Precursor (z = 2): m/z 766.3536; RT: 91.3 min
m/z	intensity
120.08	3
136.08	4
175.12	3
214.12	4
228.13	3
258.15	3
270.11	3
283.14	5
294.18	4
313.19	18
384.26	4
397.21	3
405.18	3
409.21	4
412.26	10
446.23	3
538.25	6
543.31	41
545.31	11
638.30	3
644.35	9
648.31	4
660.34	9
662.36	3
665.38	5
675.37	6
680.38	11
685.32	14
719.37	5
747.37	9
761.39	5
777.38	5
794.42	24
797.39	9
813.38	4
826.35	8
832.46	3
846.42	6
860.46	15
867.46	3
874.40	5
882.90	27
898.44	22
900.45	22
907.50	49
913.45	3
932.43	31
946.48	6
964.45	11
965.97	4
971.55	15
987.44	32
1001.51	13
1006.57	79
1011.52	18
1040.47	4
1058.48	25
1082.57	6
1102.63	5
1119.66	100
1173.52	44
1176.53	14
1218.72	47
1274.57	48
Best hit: SAVTDASSQFEDFK (near certain, 99%)
Molecular formula: C66H98N16O26
Intensity explained: 16%
Neutral mass: 1530.693 Da
Peak identities:
ion	m/z
y_11	1274.57
y_8	987.44
y_9	1058.48
y_5	685.32
y_4	538.25
y_2	294.18
y_6	813.38
y_3	409.21
y_9-H2O	1040.47
internal QFE	405.18
b_3	258.15
imm. F	120.08

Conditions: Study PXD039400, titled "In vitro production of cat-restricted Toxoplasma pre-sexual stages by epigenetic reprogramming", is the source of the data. Species listed for the study: Homo sapiens and Toxoplasma gondii RH. Sample conditions: strain: RH AP2XII-1 mAID / AP2XI-2 mAID; material: infected human foreskin fibroblast cells; genotype: AP2XII-1 and AP2XI-2 conditional double knockdown (auxin-inducible degron); treatment: indole-3-acetic acid (AP2 depletion); time: 48 h; medium: DMEM with 10% fetal bovine serum. Cleavage enzyme: trypsin. MS instrument: Q Exactive HF.